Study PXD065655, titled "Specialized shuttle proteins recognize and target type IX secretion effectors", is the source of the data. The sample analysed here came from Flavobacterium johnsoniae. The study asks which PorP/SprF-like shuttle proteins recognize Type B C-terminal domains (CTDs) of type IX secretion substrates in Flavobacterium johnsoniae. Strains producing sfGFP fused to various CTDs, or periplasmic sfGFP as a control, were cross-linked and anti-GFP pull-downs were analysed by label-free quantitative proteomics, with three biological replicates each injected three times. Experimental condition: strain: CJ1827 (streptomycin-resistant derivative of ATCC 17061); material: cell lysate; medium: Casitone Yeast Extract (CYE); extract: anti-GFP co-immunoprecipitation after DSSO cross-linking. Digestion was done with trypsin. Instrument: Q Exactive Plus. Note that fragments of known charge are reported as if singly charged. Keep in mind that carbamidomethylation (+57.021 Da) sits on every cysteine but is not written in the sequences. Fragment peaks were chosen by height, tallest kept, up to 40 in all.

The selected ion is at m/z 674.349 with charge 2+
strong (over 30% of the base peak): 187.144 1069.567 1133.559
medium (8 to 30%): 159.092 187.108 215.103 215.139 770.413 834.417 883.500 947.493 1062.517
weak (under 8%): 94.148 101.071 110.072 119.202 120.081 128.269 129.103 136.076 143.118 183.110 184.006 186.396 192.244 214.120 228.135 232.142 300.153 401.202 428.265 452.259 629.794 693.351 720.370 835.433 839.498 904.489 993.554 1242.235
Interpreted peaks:
232.142  y2 +GR
720.370  y6
834.417  y7 +N
947.493  y8 +I
1062.517  y9 +D
1133.559  y10 +A
215.139  b2 +TI
401.202  b4 +AD
770.413  y7-64
883.500  y8-64
1069.567  y10-64
187.144  a2
228.135  internal IN
300.153  internal IAD
Candidates, best first:
1) TIADINIDM[Oxidation]IGR (prob. 99%)
Modifications: oxidation on M9 | Chemical formula: C56H98N16O20S | Share of listed intensity explained: 66% | Bonds covered: 6 of 11 | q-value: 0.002 | Protein's organism: Flavobacterium johnsoniae | Neutral mass: 1346.683 Da | Residues whose order the peaks leave open: T1-I2, I7-I10, G11-R12